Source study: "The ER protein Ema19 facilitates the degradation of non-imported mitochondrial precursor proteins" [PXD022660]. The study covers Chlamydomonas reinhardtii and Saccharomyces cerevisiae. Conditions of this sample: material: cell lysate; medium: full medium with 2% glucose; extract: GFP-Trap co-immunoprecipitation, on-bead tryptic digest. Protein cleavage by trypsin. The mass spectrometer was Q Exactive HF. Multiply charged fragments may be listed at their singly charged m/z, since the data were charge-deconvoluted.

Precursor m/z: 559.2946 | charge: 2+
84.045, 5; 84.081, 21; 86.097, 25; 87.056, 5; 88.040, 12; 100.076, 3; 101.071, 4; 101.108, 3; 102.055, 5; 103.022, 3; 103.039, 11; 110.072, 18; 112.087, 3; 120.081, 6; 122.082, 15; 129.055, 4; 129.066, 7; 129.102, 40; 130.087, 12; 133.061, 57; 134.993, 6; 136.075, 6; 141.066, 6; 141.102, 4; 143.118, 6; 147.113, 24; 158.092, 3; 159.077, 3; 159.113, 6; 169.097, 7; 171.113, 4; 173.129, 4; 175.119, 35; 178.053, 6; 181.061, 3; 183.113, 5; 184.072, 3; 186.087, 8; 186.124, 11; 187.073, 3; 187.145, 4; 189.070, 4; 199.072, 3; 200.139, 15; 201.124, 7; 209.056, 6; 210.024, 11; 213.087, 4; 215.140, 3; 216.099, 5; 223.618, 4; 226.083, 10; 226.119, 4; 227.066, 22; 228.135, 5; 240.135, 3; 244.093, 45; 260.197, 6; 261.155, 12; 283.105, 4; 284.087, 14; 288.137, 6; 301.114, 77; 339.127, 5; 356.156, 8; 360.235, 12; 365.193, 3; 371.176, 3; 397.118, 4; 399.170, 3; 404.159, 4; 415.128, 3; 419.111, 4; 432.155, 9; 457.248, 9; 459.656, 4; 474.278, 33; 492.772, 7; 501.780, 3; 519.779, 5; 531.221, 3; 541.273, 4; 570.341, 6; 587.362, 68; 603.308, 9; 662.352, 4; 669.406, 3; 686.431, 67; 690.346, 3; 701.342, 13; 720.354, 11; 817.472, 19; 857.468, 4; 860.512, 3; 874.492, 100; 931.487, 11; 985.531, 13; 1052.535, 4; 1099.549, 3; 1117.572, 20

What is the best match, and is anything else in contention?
{"DQGMVINGKR": "99%"}

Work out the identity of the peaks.
imm Q-NH3 = 84.045; imm K-NH3 = 84.081; imm L/I = 86.097; imm N = 87.056; a1 = 88.040; imm Q = 101.071; imm K = 101.108; imm R-NH3 = 112.087; y1-NH3 = 158.092; y1 = 175.119; internal-QG = 186.087; internal-GK = 186.124; internal-GM = 189.070; internal-IN-CO = 200.139; a2 = 216.099; b2-H2O = 226.083; b2-NH3 = 227.066; internal-IN = 228.135; b2 = 244.093; b3-H2O = 283.105; b3-NH3 = 284.087; internal-GMV = 288.137; b3 = 301.114; y3 = 360.235; a4 = 404.159; b4-NH3 = 415.128; b4 = 432.155; y4-NH3 = 457.248; y4 = 474.278; y9++ = 501.780; b5 = 531.221; y5-NH3 = 570.341; y5 = 587.362; y6-NH3 = 669.406; y6 = 686.431; y7 = 817.472; y8-NH3 = 857.468; y8 = 874.492; y9-NH3 = 985.531; parent = 1117.572

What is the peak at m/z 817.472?
The ion y7 gives the peak at m/z 817.472; it corresponds to the last 7 residues (MVINGKR), charge 1+.

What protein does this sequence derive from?
Protein transport protein SEC61 (SEC61, P32915, Saccharomyces cerevisiae), residues 397 to 406.

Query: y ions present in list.
y1, y3, y4, y5, y6, y7, y8 and y9.

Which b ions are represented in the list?
b2, b3, b4 and b5.